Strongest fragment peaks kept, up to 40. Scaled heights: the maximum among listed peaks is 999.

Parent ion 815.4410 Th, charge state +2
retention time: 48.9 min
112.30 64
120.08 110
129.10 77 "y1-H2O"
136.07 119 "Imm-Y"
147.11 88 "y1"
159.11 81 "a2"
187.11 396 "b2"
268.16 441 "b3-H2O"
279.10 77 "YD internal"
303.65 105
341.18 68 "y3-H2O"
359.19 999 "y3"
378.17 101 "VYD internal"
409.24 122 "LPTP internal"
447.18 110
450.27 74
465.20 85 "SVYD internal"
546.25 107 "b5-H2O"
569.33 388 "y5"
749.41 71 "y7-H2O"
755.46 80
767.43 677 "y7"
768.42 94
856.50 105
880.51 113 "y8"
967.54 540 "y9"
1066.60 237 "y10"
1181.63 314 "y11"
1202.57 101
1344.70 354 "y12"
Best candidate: VSVYDVSLPTPIPDK
Est. probability: 0.99
Chemical formula: C75H120N16O24
Monoisotopic mass: 1628.8661 Da
Precursor error: +0.8 ppm
Bonds covered: 10 of 14
Protein: Phosphoribosylaminoimidazole-succinocarboxamide synthase (purC, A0A9R0NU59)
Species: Amycolatopsis mediterranei
Measured neutral mass: 1628.867 Da

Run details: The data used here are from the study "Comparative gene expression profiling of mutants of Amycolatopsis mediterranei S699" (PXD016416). Sample origin: Amycolatopsis mediterranei S699. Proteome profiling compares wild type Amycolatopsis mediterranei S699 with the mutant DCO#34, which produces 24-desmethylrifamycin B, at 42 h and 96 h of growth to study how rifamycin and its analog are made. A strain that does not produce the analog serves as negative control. The digest was prepared with trypsin. Acquisition was done on Q Exactive.